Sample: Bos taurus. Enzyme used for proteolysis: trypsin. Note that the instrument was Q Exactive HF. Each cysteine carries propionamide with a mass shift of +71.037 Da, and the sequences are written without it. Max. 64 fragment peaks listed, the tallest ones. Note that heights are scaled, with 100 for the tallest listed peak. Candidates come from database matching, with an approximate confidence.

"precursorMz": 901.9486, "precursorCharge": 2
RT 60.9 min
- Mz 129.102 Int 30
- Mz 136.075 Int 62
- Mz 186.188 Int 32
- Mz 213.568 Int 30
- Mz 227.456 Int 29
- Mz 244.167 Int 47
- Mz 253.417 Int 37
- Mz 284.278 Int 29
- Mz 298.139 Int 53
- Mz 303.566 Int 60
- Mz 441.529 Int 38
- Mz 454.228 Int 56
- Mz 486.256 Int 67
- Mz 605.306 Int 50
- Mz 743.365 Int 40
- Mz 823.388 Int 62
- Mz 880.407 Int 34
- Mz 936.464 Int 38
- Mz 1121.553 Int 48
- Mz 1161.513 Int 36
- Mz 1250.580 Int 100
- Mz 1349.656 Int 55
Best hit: VGPAEVENALAEHPAVAE - 90%
Molecular formula: C78H123N21O28
Precursor mass error: -1.1 ppm
Bonds covered: 7 of 17
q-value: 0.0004
Protein: Acyl-coenzyme A synthetase ACSM1, mitochondrial (ACSM1, Q9BEA2)
Peak labels: a2+ at 129.102; PAE internal at 298.139; b5+ at 454.228; y5+ at 486.256; y6-H2O+ at 605.306; b15++ at 743.365; y8+ at 823.388; y9+ at 936.464; y11+ at 1121.553; y12+ at 1250.580; y13+ at 1349.656